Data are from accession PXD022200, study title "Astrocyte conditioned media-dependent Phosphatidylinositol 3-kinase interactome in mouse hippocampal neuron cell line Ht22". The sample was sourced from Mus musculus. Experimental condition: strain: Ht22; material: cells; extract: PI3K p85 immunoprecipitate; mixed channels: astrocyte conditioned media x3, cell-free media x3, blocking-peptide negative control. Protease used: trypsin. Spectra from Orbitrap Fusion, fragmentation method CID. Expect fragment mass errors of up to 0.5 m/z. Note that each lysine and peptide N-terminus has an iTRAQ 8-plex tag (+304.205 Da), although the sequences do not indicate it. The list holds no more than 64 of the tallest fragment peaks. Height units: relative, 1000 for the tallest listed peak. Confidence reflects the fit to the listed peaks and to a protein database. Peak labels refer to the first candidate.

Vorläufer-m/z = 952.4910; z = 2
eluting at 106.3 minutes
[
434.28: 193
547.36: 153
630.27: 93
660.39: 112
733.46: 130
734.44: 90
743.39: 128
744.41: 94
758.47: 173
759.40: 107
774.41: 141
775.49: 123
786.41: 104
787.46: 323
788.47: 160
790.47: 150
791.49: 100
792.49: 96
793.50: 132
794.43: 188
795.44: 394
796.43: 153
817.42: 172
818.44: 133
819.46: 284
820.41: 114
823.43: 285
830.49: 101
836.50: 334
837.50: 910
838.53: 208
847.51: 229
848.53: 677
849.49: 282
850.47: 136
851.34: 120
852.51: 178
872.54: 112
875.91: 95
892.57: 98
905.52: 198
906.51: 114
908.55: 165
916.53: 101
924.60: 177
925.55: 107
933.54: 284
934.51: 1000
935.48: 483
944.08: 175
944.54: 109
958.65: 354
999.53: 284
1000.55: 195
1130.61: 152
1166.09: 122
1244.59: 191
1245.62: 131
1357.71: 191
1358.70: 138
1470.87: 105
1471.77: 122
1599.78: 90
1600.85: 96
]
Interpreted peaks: 434.28: b_1 | 547.36: b_2 | 660.39: b_3 | 774.41: b_4 | 905.52: b_5 | 906.51: b_5 M+1 | 999.53: y_8 | 1000.55: y_8 M+1 | 1130.61: y_9 | 1244.59: y_10 | 1245.62: y_10 M+1 | 1357.71: y_11 | 1358.70: y_11 M+1 | 1470.87: y_12
ID: EILNMPNLNEEQR (fair)